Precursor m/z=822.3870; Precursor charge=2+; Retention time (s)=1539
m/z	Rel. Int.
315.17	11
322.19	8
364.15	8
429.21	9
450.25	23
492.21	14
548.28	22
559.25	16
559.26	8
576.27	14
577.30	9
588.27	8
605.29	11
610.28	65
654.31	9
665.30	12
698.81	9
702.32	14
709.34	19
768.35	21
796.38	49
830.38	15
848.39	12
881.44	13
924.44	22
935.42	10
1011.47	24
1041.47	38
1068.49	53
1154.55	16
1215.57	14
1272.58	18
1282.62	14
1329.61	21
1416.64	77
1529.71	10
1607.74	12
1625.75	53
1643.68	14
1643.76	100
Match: (cam)-GLSGGFGSQSVC(cam)GAFR
Match probability: 0.80
Competing matches: none found
Fragment annotation:
* 1643.76 = parent
* 1416.64 = y14
* 610.28 = y5
* 1068.49 = y10
* 796.38 = y7
* 1011.47 = y9
* 450.25 = y4
* 548.28 = a6
* 924.44 = y8
* 1329.61 = y13
* 709.34 = y6
* 1272.58 = y12
* 830.38 = b9-H2O
* 1215.57 = y11
* 576.27 = b6
* 702.32 = b8-H2O
* 848.39 = b9
* 665.30 = y13 2+
* 315.17 = b3
* 1529.71 = y15
* 935.42 = b10
* 429.21 = b5
* 322.19 = y2

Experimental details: Organism(s): Mus musculus. Sample details: material: bone marrow myeloma cells; treatment: immunoprecipitation with anti-YBX1 antibody; extract: YBX1 immunoprecipitate, in-gel trypsin digest. enzyme=trypsin. The mass spectrometer used was Q Exactive HF, with CID as the fragmentation method.